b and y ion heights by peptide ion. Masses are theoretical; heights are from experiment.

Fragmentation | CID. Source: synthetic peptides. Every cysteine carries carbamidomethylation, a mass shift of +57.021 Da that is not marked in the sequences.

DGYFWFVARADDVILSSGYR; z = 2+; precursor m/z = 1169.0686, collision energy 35
• 336.119;6 <b(3)>
• 338.182;2 <y(2)>
• 395.204;15 <y(3)>
• 482.236;23 <y(4)>
• 483.187;11 <b(4)>
• 569.268;35 <y(5)>
• 598.301;4 <y(11)++>
• 607.293;3 <b(10)++>
• 669.267;18 <b(5)>
• 676.352;7 <y(12)++>
• 682.352;39 <y(6)>
• 711.870;9 <y(13)++>
• 722.320;6 <b(12)++>
• 761.405;15 <y(14)++>
• 771.854;11 <b(13)++>
• 795.436;47 <y(7)>
• 816.335;29 <b(6)>
• 828.396;10 <b(14)++>
• 834.939;20 <y(15)++>
• 894.504;888 <y(8)>
• 915.404;19 <b(7)>
• 927.979;31 <y(16)++>
• 928.454;31 <b(16)++>
• 971.970;3 <b(17)++>
• 986.441;15 <b(8)>
• 1000.481;4 <b(18)++>
• 1001.513;34 <y(17)++>
• 1009.531;455 <y(9)>
• 1083.044;23 <y(18)++>
• 1111.555;1000 <y(19)++>
• 1124.558;71 <y(10)>
• 1142.542;56 <b(9)>
• 1195.595;95 <y(11)>
• 1213.579;106 <b(10)>
• 1328.606;522 <b(11)>
• 1351.696;6 <y(12)>
• 1422.734;6 <y(13)>
• 1443.633;667 <b(12)>
• 1521.802;8 <y(14)>
• 1542.701;47 <b(13)>
• 1655.785;52 <b(14)>
• 1668.870;3 <y(15)>
• 1768.869;42 <b(15)>
• 1854.950;1 <y(16)>
• 1855.901;16 <b(16)>
• 1942.933;11 <b(17)>
• 1999.955;1 <b(18)>

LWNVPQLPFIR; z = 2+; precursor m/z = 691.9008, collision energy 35
• 288.203;1 <y(2)>
• 300.171;77 <b(2)>
• 387.237;2 <y(6)++>
• 414.214;187 <b(3)>
• 435.763;21 <y(7)++>
• 485.298;175 <y(8)++>
• 513.282;362 <b(4)>
• 532.324;111 <y(4)>
• 542.319;5 <y(9)++>
• 610.335;10 <b(5)>
• 635.359;14 <y(10)++>
• 645.408;21 <y(5)>
• 738.393;12 <b(6)>
• 773.467;13 <y(6)>
• 851.477;83 <b(7)>
• 870.520;1000 <y(7)>
• 948.530;2 <b(8)>
• 969.588;53 <y(8)>
• 1083.631;125 <y(9)>
• 1095.599;3 <b(9)>
• 1208.683;23 <b(10)>
• 1269.710;1 <y(10)>

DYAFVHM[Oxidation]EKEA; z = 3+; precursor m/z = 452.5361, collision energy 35
• 174.100;1 <y(3)++>
• 219.098;12 <y(2)>
• 238.621;1 <y(4)++>
• 279.098;164 <b(2)>
• 312.139;3 <y(5)++>
• 347.193;3 <y(3)>
• 350.135;45 <b(3)>
• 367.169;6 <b(6)++>
• 380.668;51 <y(6)++>
• 430.203;145 <y(7)++>
• 476.235;5 <y(4)>
• 497.203;13 <b(4)>
• 503.737;355 <y(8)++>
• 505.208;28 <b(8)++>
• 539.255;1000 <y(9)++>
• 569.255;11 <b(9)++>
• 596.271;6 <b(5)>
• 620.787;9 <y(10)++>
• 623.271;9 <y(5)>
• 733.330;1 <b(6)>
• 760.329;3 <y(6)>
• 859.398;5 <y(7)>

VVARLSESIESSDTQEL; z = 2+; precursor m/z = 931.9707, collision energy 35
• 389.203;58 <y(3)>
• 426.282;109 <b(4)>
• 478.282;32 <b(9)++>
• 490.251;92 <y(4)>
• 539.366;125 <b(5)>
• 586.320;135 <b(11)++>
• 605.278;130 <y(5)>
• 626.398;148 <b(6)>
• 687.349;209 <b(13)++>
• 692.310;177 <y(6)>
• 737.873;76 <b(14)++>
• 755.441;381 <b(7)>
• 779.342;432 <y(7)>
• 797.384;172 <y(14)++>
• 801.902;522 <b(15)++>
• 832.902;148 <y(15)++>
• 842.473;280 <b(8)>
• 866.423;812 <b(16)++>
• 882.437;125 <y(16)++>
• 908.384;609 <y(8)>
• 955.557;875 <b(9)>
• 1021.468;110 <y(9)>
• 1084.600;1000 <b(10)>
• 1108.500;185 <y(10)>
• 1171.632;388 <b(11)>
• 1237.543;87 <y(11)>
• 1258.664;379 <b(12)>
• 1324.575;55 <y(12)>
• 1373.691;279 <b(13)>
• 1437.659;43 <y(13)>
• 1474.738;114 <b(14)>
• 1602.797;83 <b(15)>
• 1731.840;3 <b(16)>
• 1763.866;3 <y(16)>

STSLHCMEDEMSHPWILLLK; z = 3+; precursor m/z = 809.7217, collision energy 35
• 243.686;18 <y(4)++>
• 260.197;59 <y(2)>
• 263.635;7 <b(5)++>
• 276.119;14 <b(3)>
• 300.228;27 <y(5)++>
• 373.281;53 <y(3)>
• 389.203;39 <b(4)>
• 393.268;18 <y(6)++>
• 409.170;31 <b(7)++>
• 441.794;88 <y(7)++>
• 486.365;123 <y(4)>
• 510.324;167 <y(8)++>
• 526.262;149 <b(5)>
• 531.205;59 <b(9)++>
• 595.726;34 <b(10)++>
• 599.449;122 <y(5)>
• 619.360;173 <y(10)++>
• 661.247;75 <b(11)++>
• 683.881;379 <y(11)++>
• 686.293;133 <b(6)>
• 704.763;103 <b(12)++>
• 741.395;236 <y(12)++>
• 773.292;434 <b(13)++>
• 785.528;132 <y(6)>
• 805.916;14 <y(13)++>
• 817.333;27 <b(7)>
• 821.818;18 <b(14)++>
• 871.436;198 <y(14)++>
• 882.581;1000 <y(7)>
• 946.376;129 <b(8)>
• 951.452;592 <y(15)++>
• 971.400;291 <b(16)++>
• 1019.640;906 <y(8)>
• 1019.981;906 <y(16)++>
• 1027.942;291 <b(17)++>
• 1061.403;416 <b(9)>
• 1076.523;133 <y(17)++>
• 1084.484;881 <b(18)++>
• 1106.672;146 <y(9)>
• 1120.039;159 <y(18)++>
• 1141.026;373 <b(19)++>
• 1170.563;35 <y(19)++>
• 1190.445;196 <b(10)>
• 1237.713;28 <y(10)>
• 1321.486;44 <b(11)>
• 1366.755;5 <y(11)>
• 1408.518;179 <b(12)>
• 1481.782;16 <y(12)>
• 1545.577;64 <b(13)>
• 1610.825;30 <y(13)>
• 1642.629;9 <b(14)>

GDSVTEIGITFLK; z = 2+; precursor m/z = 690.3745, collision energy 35
• 260.088;81 <b(3)>
• 260.197;81 <y(2)>
• 339.713;1 <y(6)++>
• 359.156;86 <b(4)>
• 396.255;8 <y(7)++>
• 407.265;343 <y(3)>
• 460.204;73 <b(5)>
• 508.313;692 <y(4)>
• 511.300;21 <y(9)++>
• 589.246;198 <b(6)>
• 621.397;254 <y(5)>
• 661.864;8 <y(12)++>
• 678.419;984 <y(6)>
• 702.330;277 <b(7)>
• 759.352;135 <b(8)>
• 791.503;625 <y(7)>
• 872.436;388 <b(9)>
• 920.545;390 <y(8)>
• 973.484;248 <b(10)>
• 1021.593;1000 <y(9)>
• 1120.552;92 <b(11)>
• 1120.661;92 <y(10)>
• 1207.693;17 <y(11)>
• 1233.636;131 <b(12)>

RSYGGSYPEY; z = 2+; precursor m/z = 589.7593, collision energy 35
• 182.081;43 <y(1)>
• 244.140;4 <b(2)>
• 261.127;1 <b(5)++>
• 311.124;10 <y(2)>
• 386.175;5 <b(7)++>
• 407.204;21 <b(3)>
• 408.177;700 <y(3)>
• 434.701;49 <b(8)++>
• 464.225;11 <b(4)>
• 499.222;105 <b(9)++>
• 521.247;12 <b(5)>
• 571.240;97 <y(4)>
• 608.279;68 <b(6)>
• 658.272;5 <y(5)>
• 715.293;6 <y(6)>
• 771.342;1000 <b(7)>
• 772.315;278 <y(7)>
• 868.395;11 <b(8)>
• 935.378;4 <y(8)>
• 997.437;216 <b(9)>
• 1022.410;1 <y(9)>